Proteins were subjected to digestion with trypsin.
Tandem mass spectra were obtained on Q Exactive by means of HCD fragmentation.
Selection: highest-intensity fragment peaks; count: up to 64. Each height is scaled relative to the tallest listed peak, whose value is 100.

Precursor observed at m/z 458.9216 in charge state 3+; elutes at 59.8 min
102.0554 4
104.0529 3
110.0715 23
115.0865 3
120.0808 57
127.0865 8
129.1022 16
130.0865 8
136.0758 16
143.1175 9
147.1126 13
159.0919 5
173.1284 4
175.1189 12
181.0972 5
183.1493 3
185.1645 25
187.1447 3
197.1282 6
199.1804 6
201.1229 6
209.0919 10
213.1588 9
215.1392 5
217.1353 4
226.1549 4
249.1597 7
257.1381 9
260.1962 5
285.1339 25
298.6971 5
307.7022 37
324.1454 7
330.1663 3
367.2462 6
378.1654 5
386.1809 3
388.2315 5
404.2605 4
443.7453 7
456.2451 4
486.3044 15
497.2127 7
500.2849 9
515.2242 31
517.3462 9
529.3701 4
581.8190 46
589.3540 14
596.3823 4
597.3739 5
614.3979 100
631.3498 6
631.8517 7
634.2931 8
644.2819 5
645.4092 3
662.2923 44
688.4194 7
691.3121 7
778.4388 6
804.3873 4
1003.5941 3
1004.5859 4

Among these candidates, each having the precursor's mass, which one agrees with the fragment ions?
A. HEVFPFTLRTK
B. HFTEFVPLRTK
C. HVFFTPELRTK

Selected: B, HFTEFVPLRTK. The b and y ion matches total 3 for A, 9 for B and 3 for C.

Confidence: 99%
Peak labels: 614.3979 (y5); 120.0808 (immonium F); 662.2923 (b5); 307.7022 (y5(2+)); 515.2242 (b4); 285.1339 (b2); 110.0715 (immonium H); 129.1022 (y1-H2O); 147.1126 (y1); 517.3462 (y4); 257.1381 (a2); 634.2931 (a5); 130.0865 (y1-NH3); 497.2127 (b4-H2O); 197.1282 (int. VP); 367.2462 (int. PLR); 597.3739 (y5-NH3); 378.1654 (int. FTE); 298.6971 (y5-H2O(2+)); 644.2819 (b5-H2O); 102.0554 (immonium E); 404.2605 (y3); 596.3823 (y5-H2O); 386.1809 (b3)